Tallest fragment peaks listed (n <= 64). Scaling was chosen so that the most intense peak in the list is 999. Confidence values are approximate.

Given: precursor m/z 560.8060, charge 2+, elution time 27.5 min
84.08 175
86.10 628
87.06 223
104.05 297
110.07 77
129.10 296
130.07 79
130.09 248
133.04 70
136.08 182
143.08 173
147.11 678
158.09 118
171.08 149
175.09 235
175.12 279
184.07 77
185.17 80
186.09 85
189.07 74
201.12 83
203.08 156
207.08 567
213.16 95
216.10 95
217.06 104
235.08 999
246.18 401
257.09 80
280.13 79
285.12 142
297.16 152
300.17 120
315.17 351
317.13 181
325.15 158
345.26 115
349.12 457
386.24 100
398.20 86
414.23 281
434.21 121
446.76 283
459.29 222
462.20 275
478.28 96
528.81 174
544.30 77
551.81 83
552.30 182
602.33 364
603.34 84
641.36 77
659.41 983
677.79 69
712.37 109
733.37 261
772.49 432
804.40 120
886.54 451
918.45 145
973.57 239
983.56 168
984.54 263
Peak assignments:
84.08 → Imm-K-NH3
86.10 → Imm-L/I
87.06 → Imm-N
104.05 → Imm-M
129.10 → y1-H2O+
130.09 → y1-NH3+
147.11 → y1+
171.08 → b2-CH4SO+
185.17 → int(LV-CO)
201.12 → int(VT)
207.08 → a2+
213.16 → int(LV)
216.10 → int(TN)
217.06 → b2-H2O+
235.08 → b2+
246.18 → y2+
285.12 → b3-CH4SO+
297.16 → int(SNL-H2O)
315.17 → int(SNL)
349.12 → b3+
398.20 → b4-CH4SO+
414.23 → int(SNLV)
434.21 → a4+
459.29 → y4+
462.20 → b4+
478.28 → y9-H2O++
528.81 → p-CH4SO++
551.81 → p-H2O++
552.30 → p-NH3++
659.41 → y6+
712.37 → b7-CH4SO+
772.49 → y7+
886.54 → y8+
973.57 → y9+
Plausible peptides:
* M[+15.9949]SNLVTNVVK (confidence 99%)
Monoisotopic mass: 1119.5958 Da
Precursor error: +1.5 ppm
Intensity explained: 70%
Bond coverage: 7 of 9
Source protein: Ribosome-binding factor A (rbfA, Q7MYY8)
Residues: 112-121

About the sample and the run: Organism: Photorhabdus laumondii. The protease used was trypsin. The instrument in this experiment was Q Exactive.